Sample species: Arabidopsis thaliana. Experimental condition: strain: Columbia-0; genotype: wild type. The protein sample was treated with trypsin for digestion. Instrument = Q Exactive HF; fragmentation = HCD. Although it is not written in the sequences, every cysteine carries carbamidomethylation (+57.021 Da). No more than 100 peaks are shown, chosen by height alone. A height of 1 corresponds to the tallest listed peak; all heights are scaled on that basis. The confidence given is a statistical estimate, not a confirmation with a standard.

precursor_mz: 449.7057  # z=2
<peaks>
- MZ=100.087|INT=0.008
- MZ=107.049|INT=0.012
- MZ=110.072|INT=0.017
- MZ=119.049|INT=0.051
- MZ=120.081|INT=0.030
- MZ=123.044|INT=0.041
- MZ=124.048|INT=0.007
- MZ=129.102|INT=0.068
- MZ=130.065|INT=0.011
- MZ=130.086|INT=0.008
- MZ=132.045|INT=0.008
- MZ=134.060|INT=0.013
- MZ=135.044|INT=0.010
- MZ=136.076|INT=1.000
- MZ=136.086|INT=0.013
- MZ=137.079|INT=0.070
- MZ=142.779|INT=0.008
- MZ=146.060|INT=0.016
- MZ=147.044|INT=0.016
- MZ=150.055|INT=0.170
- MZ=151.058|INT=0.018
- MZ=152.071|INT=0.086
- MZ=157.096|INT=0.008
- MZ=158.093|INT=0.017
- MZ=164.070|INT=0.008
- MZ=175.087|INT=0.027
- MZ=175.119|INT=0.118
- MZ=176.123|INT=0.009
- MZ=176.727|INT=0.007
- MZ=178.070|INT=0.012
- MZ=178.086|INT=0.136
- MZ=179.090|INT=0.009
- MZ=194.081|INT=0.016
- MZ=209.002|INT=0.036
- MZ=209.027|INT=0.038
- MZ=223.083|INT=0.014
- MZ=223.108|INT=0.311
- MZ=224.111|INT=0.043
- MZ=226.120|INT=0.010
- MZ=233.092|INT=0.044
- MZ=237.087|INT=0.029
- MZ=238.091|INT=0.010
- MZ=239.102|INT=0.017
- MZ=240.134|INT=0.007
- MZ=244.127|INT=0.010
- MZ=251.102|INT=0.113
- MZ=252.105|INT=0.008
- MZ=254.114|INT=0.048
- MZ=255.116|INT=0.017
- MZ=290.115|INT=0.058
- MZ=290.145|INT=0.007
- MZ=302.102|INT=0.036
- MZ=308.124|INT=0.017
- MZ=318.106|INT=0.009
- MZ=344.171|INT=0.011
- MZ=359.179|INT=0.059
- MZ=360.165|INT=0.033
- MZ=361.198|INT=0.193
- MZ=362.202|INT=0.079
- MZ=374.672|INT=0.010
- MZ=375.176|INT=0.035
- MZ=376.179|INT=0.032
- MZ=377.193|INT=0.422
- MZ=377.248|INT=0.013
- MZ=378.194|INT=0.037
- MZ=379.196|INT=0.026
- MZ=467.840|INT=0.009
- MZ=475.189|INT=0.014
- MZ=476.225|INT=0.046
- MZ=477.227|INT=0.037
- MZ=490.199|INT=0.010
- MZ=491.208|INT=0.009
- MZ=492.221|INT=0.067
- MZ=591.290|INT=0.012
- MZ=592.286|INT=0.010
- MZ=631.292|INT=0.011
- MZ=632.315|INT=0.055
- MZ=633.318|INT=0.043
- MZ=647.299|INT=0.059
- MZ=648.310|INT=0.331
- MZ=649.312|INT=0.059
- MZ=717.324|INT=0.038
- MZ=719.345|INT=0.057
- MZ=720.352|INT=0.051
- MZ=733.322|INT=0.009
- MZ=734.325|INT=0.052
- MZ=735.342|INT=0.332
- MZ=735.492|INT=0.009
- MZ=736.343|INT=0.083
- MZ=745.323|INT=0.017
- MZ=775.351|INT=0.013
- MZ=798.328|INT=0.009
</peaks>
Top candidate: YSGVDW[Oxidation]R
Confidence in the match: likely, 75%
Annotation: internal GV-CO = 129.102, imm. Y = 136.076, imm. Y isotope = 137.079, internal GV = 157.096, y1-NH3 = 158.093, y1 = 175.119, y1 isotope = 176.123, a2 = 223.108, a2 isotope = 224.111, b2-H2O = 233.092, b2 = 251.102, b2 isotope = 252.105, b3-H2O = 290.115, b3 = 308.124, internal DW[Oxidation] = 318.106, y2-NH3 = 360.165, y2 = 377.193, y2 isotope = 378.194, y3-NH3 = 475.189, y3 = 492.221, y4 = 591.290, y5 = 648.310, y5 isotope = 649.312, y6 = 735.342, y6 isotope = 736.343